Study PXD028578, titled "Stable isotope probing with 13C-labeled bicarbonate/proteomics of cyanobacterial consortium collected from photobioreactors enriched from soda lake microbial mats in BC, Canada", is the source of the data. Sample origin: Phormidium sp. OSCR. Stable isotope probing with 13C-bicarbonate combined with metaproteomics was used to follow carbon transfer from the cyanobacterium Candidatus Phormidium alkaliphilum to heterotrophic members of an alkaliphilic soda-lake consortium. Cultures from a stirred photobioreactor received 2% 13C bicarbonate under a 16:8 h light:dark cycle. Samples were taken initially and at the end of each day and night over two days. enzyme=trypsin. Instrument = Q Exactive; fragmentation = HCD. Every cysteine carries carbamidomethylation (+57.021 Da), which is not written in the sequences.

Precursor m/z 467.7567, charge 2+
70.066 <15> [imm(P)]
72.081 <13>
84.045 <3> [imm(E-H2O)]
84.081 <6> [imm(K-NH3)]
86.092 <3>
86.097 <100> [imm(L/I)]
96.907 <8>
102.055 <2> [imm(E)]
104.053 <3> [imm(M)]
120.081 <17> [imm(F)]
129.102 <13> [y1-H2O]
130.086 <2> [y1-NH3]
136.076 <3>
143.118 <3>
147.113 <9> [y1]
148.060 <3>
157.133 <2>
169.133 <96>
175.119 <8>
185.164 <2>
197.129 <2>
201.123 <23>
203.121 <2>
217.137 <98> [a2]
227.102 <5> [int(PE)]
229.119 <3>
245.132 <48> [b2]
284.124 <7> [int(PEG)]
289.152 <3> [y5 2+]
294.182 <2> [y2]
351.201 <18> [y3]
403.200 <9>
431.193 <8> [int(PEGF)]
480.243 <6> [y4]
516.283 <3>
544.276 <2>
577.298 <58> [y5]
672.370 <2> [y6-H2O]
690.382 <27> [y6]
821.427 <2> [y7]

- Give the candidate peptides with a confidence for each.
  LMLPEGFK
Probability correct: 0.99

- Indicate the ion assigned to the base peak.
  m/z 86.097 is due to imm(L/I), that is, the immonium ion of leucine or isoleucine.